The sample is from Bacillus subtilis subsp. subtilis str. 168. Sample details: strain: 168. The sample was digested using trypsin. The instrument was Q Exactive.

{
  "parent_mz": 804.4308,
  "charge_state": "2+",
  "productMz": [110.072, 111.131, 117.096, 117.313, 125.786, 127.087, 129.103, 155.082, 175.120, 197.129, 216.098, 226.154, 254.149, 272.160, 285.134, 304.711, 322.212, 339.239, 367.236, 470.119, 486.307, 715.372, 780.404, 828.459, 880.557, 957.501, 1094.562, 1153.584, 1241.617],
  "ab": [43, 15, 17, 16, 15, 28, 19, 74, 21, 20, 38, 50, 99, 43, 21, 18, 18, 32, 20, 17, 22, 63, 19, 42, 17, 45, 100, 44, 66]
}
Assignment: GPVLFHELPENLSR
Estimated probability: 99%
Lower-ranked matches: nothing close
Formula: C73H114N20O21; Calculated monoisotopic mass: 1606.8467 Da; Share of listed intensity explained: 71%; Organism: Bacillus subtilis; Order not fixed by the main ion series: G1-P2, P9-S13
Ions assigned:
immonium H 110.072
a2 127.087
b2 155.082
y1 175.120
int PV 197.129
a3 226.154
b3 254.149
int FH 285.134
a4 339.239
b4 367.236
y6 715.372
b7 780.404
y7 828.459
y8 957.501
y9 1094.562
y10 1241.617